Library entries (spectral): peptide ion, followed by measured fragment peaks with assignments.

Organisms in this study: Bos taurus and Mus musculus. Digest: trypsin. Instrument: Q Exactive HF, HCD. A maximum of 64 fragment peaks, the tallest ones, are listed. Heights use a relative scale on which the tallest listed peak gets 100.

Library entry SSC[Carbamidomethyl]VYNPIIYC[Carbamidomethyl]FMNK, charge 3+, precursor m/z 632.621
- 133.04; 52 [Imm-C(cam)]
- 133.09; 17
- 136.08; 93 [Imm-Y]
- 147.08; 19 [a2]
- 147.11; 20 [y1]
- 183.11; 17
- 183.15; 79
- 186.37; 18
- 197.26; 15
- 226.08; 17
- 226.12; 26
- 232.11; 41 [internal C[Carbamidomethyl]V-CO]
- 244.09; 21
- 244.13; 25 [y2-NH3]
- 249.16; 20 [internal IY-CO]
- 260.10; 30 [internal C[Carbamidomethyl]V]
- 261.15; 65 [y2]
- 277.15; 22 [internal IY]
- 278.11; 25 [internal YN]
- 280.11; 36 [internal C[Carbamidomethyl]F-CO]
- 301.80; 36
- 308.10; 26 [internal C[Carbamidomethyl]F]
- 317.09; 24 [b3-H2O]
- 324.10; 31 [internal YC[Carbamidomethyl]]
- 335.10; 37 [b3]
- 343.16; 54
- 392.19; 50 [y3]
- 423.17; 17 [y6-NH3++]
- 434.17; 63 [b4]
- 437.18; 32 [internal IYC[Carbamidomethyl]]
- 471.17; 31 [internal YC[Carbamidomethyl]F]
- 537.21; 22
- 539.26; 45 [y4]
- 560.25; 17
- 597.23; 25 [b5]
- 682.27; 19 [y5-NH3]
- 694.25; 30 [b6-NH3]
- 699.29; 67 [y5]
- 711.27; 63 [b6]
- 862.35; 87 [y6]
- 880.80; 16
- 975.44; 100 [y7]
- 977.48; 17
- 1167.63; 18
Probability correct: 99%

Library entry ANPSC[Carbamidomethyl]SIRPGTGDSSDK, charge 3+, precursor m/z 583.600
- 127.83; 16
- 129.10; 40 [y1-H2O]
- 130.09; 26 [y1-NH3]
- 136.08; 18
- 141.07; 43
- 147.11; 38 [y1]
- 157.10; 27 [internal PS-CO]
- 169.06; 43 [b2-NH3]
- 185.09; 23 [internal PS]
- 186.09; 61 [b2]
- 200.14; 20
- 214.44; 89
- 254.08; 15
- 262.14; 23 [y2]
- 298.10; 26
- 301.78; 17
- 436.20; 51 [y4]
- 521.91; 28 [y15+++]
- 610.30; 21 [y12++]
- 690.31; 51 [y13++]
- 709.30; 28 [y7]
- 724.82; 18 [y14-H2O++]
- 726.26; 19
- 733.83; 83 [y14++]
- 734.33; 89 [y14++ isotope]
- 773.35; 43 [y15-H2O++]
- 782.35; 100 [y15++]
- 863.37; 43 [y9]
- 938.40; 33
- 1018.29; 21
- 1128.51; 26
- 1320.53; 19
- 1428.49; 19
Probability correct: 99%